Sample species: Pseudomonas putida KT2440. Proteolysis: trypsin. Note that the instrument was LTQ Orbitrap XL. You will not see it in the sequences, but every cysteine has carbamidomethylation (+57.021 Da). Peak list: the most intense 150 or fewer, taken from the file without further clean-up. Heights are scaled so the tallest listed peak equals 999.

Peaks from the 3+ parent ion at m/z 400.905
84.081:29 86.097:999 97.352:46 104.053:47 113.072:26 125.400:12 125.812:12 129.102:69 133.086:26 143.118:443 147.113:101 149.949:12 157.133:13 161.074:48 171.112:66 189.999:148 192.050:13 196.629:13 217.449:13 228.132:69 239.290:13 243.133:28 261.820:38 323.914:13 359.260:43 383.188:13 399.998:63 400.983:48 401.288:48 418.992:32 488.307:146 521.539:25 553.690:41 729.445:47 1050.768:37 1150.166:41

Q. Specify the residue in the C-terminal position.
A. Lysine (K).

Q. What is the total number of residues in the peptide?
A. The peptide has 12 residues.

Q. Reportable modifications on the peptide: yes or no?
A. No.

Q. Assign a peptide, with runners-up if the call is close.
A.
* GLGMLGAIELVK | 0.99

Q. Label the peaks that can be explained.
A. imm. K-NH3 (84.081), imm. L/I (86.097), imm. M (104.053), y1-H2O (129.102), a2 (143.118), y1 (147.113), b2 (171.112), b3 (228.132), internal IE (243.133), y3 (359.260), y4 (488.307), y7 (729.445)

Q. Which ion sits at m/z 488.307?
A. The peak at m/z 488.307 is assigned to y4, which represents the last 4 residues (ELVK), charge 1+.

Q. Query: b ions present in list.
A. b2 and b3.

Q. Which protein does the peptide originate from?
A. Polyamine:pyruvate transaminase (spuC-II, Q88CJ8), residues 375 to 386 (other genes whose proteins hold it: 1).